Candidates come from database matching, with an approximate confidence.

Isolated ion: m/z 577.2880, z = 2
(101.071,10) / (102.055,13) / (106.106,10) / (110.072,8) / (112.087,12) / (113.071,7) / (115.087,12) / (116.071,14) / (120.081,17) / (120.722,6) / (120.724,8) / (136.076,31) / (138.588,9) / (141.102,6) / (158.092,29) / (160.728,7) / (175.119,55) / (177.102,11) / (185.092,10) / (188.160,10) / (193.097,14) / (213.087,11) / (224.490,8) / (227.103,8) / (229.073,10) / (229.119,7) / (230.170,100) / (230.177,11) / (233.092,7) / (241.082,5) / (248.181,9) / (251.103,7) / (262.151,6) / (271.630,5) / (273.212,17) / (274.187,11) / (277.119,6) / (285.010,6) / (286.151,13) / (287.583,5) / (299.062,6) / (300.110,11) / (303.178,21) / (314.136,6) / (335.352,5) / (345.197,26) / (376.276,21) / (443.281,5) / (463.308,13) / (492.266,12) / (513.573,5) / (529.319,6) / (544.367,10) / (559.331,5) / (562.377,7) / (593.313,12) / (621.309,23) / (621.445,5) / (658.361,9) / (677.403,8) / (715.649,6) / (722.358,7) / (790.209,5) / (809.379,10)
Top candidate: [TMT6plex]-DFETEQR (0.95)
Modified residues: a TMT 6/10/11-plex tag on the N-terminus
Chemical formula: C46[13C]4H77N12[15N]O18
Precursor error: +0.0 ppm
Matched intensity: 45%
Cleavages seen: 6 of 6
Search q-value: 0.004
Protein: F-box/WD repeat-containing protein 7 (ago, Q9VZF4)
Order not fixed by the main ion series: none
Identified fragments: whole tag 230.170; y1 175.119; y1-NH3 158.092; b1 345.197; b3 621.309; y2 303.178; imm F 120.081; imm E 102.055; y2-NH3 286.151; imm R-NH3 112.087; a3 593.313; b2 492.266; imm Q 101.071; y6 809.379; b4 722.358

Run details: Organism: Drosophila melanogaster. Experimental condition: material: whole embryos; time: 3-5 h after egg laying (post-MZT); extract: iPOND streptavidin pull-down of EdU-labelled nascent chromatin; multiplexed conditions: EdU pulse and thymidine chase replicates. Digestion: trypsin. Dissociation method: HCD.